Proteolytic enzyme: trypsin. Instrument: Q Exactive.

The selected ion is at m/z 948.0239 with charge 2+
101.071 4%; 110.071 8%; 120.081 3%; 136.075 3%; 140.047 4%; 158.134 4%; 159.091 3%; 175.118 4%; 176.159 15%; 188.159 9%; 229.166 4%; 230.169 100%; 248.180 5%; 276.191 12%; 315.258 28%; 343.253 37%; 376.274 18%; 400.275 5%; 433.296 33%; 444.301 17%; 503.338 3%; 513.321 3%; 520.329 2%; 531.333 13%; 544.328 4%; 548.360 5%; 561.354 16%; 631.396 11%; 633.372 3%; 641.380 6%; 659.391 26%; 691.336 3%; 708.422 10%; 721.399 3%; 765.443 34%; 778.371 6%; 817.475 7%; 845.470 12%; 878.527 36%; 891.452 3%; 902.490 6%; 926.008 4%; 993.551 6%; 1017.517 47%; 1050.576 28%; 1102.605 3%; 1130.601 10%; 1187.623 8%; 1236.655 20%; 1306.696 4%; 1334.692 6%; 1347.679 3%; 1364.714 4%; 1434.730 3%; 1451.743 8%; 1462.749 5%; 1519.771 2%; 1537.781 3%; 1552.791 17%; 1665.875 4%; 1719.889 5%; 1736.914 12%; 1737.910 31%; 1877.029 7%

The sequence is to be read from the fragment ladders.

The precursor ion (m/z 948.0239, charge 2+) has a neutral mass of 1894.033 Da.

In the y series, reading runs from the C-terminus and begins at water plus a proton (19.018):
y1 376.274: +357.256 = K(+229.16)
y2 433.296: +57.022 = G
y3 561.354: +128.058 = Q
y4 708.422: +147.068 = F
y5 765.443: +57.021 = G
y6 878.527: +113.084 = L/I
y7 993.551: +115.024 = D
y8 1050.576: +57.025 = G
y9 1236.655: +186.079 = W
y10 1364.714: +128.059 = Q
y11 1451.743: +87.029 = S
y12 1552.791: +101.048 = T
Spacing between the final y ion and MH+: 342.25 = L/I with the terminal +229.16

Stepping through the b ions from the N-terminus, beginning from a proton (1.007):
b1 343.253: +342.246 = L/I with the terminal +229.16
b2 444.301: +101.048 = T
b3 531.333: +87.032 = S
b4 659.391: +128.058 = Q
b5 845.470: +186.079 = W
b6 902.490: +57.020 = G
b7 1017.517: +115.027 = D
b8 1130.601: +113.084 = L/I
b9 1187.623: +57.022 = G
b10 1334.692: +147.069 = F
b11 1462.749: +128.057 = Q
b12 1519.771: +57.022 = G
From: last b ion; to: whole peptide (MH+ - H2O); difference: 357.26 = K(+229.16)

The spectrum is assigned to (+229.16)-ITSQWGDIGFQGK(+229.16), calculated mass 1894.035 Da. The mass differences alone cannot distinguish L from I.

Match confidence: 99%
Peaks accounted for: 376.274 (y1+ +K(+229.16)), 433.296 (y2+ +G), 561.354 (y3+ +Q), 708.422 (y4+ +F), 765.443 (y5+ +G), 878.527 (y6+ +I), 993.551 (y7+ +D), 1050.576 (y8+ +G), 1236.655 (y9+ +W), 1364.714 (y10+ +Q), 1451.743 (y11+ +S), 1552.791 (y12+ +T), 343.253 (b1+ +(+229.16)-I), 444.301 (b2+ +T), 531.333 (b3+ +S), 659.391 (b4+ +Q), 845.470 (b5+ +W), 902.490 (b6+ +G), 1017.517 (b7+ +D), 1130.601 (b8+ +I), 1187.623 (b9+ +G), 1334.692 (b10+ +F), 1462.749 (b11+ +Q), 1519.771 (b12+ +G), 544.328 (y3-NH3+), 1347.679 (y10-NH3+), 1434.730 (y11-NH3+), 513.321 (b3-H2O+), 641.380 (b4-H2O+), 315.258 (a1+), 503.338 (a3+), 631.396 (a4+), 817.475 (a5+), 1102.605 (a8+), 1306.696 (a10+), 101.071 (Imm-Q), 120.081 (Imm-F), 159.091 (Imm-W), 230.169 (intact tag)